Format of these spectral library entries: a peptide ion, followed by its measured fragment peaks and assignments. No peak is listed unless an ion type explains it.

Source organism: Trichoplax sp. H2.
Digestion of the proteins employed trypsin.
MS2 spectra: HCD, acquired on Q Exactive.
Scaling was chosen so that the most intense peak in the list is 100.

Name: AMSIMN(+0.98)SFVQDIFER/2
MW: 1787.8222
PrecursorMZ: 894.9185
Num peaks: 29
173.128 44 int(SI-CO)
175.089 48 a2
175.118 28 y1
201.068 8 int(MS-H2O)
201.122 24 int(SI)
203.084 53 b2
219.079 6 int(MS)
272.105 100 b3-H2O
290.116 72 b3
304.160 11 y2
314.152 13 int(MSI-H2O)
332.162 12 int(MSI)
334.106 6 int(MN(+0.98)S)
375.204 16 a4
385.188 53 b4-H2O
403.199 21 b4
451.228 32 y3
564.312 29 y4
679.339 19 y5
693.818 21 y11(2+)
790.366 6 y6-NH3
807.395 39 y6
906.463 26 y7
1053.533 38 y8
1140.562 28 y9
1238.566 6 y10-NH3
1255.589 90 y10
1386.630 85 y11
1586.745 14 y13
Confidence in the match: 0.99

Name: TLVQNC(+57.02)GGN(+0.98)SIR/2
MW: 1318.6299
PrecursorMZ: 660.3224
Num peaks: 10
101.071 14 immonium Q
175.119 46 y1
187.144 84 a2
215.139 100 b2
228.134 13 int(VQ)
314.209 7 b3
375.235 27 y3
604.304 10 y6
764.334 12 y7
878.376 36 y8
Confidence in the match: 0.98